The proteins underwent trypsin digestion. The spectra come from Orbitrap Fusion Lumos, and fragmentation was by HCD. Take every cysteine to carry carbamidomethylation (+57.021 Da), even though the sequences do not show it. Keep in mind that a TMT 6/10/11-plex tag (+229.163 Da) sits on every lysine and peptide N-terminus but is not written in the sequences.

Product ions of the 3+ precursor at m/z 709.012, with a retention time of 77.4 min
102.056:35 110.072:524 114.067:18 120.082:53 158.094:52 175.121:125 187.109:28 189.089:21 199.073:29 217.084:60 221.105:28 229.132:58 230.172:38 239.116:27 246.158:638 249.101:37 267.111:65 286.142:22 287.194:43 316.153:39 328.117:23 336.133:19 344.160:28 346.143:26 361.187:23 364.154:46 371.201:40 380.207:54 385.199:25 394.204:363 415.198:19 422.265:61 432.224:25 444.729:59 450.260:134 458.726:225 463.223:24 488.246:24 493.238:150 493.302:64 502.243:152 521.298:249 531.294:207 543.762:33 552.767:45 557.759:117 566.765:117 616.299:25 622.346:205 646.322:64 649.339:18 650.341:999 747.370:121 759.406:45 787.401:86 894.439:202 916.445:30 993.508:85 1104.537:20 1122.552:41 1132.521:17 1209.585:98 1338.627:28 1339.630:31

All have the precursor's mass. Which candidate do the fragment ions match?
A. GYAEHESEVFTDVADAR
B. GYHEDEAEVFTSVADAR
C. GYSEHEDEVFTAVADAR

GYAEHESEVFTDVADAR, option A. For the b and y ions, the match counts are 24 for A, 7 for B and 7 for C.

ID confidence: firm
Peak annotations:
102.056	E immonium
110.072	H immonium
120.082	F immonium
158.094	y1-NH3+
175.121	y1+
189.089	int ES-CO
199.073	int ES-H2O
217.084	int ES
229.132	y2-NH3+
230.172	tag ion
239.116	int EH-CO
246.158	y2+
249.101	int EH-H2O
267.111	int EH
286.142	int DVA
287.194	b1+
316.153	int SEV
344.160	y3-NH3+
346.143	int YAE-H2O
361.187	y3+
364.154	int YAE
385.199	b5-H2O++
394.204	b5++
415.198	y4-NH3+
422.265	a2+
432.224	y4+
450.260	b2+
458.726	b6++
463.223	int SEVF
493.238	b7-H2O++
493.302	a3+
502.243	b7++
521.298	b3+
531.294	y5+
557.759	b8-H2O++
566.765	b8++
616.299	b9++
622.346	a4+
646.322	y6+
650.341	b4+
747.370	y7+
759.406	a5+
787.401	b5+
894.439	y8+
916.445	b6+
993.508	y9+
1104.537	y10-H2O+
1122.552	y10+
1132.521	b8+
1209.585	y11+
1338.627	y12+
1339.630	y12+ M+1